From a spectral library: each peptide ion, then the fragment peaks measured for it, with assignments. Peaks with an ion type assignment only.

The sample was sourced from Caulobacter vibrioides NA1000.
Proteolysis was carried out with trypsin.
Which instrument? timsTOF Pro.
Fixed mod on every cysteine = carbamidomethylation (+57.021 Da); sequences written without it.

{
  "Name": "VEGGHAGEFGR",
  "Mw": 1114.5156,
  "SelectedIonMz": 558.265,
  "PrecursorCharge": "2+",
  "m_z": [229.119,323.148,379.207,381.153,415.698,452.226,480.219,523.262,551.256,565.274,636.310,737.325,773.371,830.390,887.415,998.446,1016.457,1115.524],
  "intensity": [14,23,37,14,15,35,43,23,59,189,193,20,123,61,353,114,238,1000],
  "label": ["b2","internal GGHA","y3","internal EGGH","y8^2+","a5","b5","a6","b6","y5","y6","b8","y7","y8","y9","y10-18","y10","parent"]
}
Estimated confidence: secure, 99%

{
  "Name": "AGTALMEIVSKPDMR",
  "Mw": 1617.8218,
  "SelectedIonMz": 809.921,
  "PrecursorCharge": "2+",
  "m_z": [212.100,300.189,306.158,316.169,396.219,414.230,518.239,527.271,545.272,646.322,656.305,659.844,674.315,733.364,769.389,787.407,800.915,832.437,945.517,973.503,1074.561,1313.679],
  "intensity": [73,78,762,72,116,241,883,219,269,101,195,96,812,1000,139,265,457,974,775,89,705,200],
  "label": ["b3-18","internal IVS","y2","internal ALM","b5-18","b5","y4","b6-18","b6","y5","b7-18","y11^2+","b7","y6","b8-18","b8","parent-18^2+","y7","y8","b10","y9","b13"]
}
Estimated confidence: secure, 99%

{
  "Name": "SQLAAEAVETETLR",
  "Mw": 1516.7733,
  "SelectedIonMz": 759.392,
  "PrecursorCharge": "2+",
  "m_z": [216.096,329.184,372.225,382.207,383.194,385.207,389.251,400.221,471.260,518.294,582.290,583.270,600.299,619.339,748.383,847.450,918.495,1047.524,1118.562,1189.605,1302.693],
  "intensity": [304,437,94,64,83,61,100,276,263,53,134,144,202,234,603,1000,618,648,667,659,325],
  "label": ["b2","b3","y3-17","b4-18","b4-17","internal LAAE","y3","b4","b5","y4","b6-18","b6-17","b6","y5","y6","y7","y8","y9","y10","y11","y12"]
}
Estimated confidence: secure, 99%

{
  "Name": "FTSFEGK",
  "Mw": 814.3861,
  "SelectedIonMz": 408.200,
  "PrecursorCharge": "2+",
  "m_z": [315.162,318.140,333.176,334.139,480.246,549.267,567.276,668.323],
  "intensity": [615,66,256,62,384,114,914,1000],
  "label": ["y3-18","b3-18","y3","internal FEG","y4","y5-18","y5","y6"]
}
Estimated confidence: probable, 95%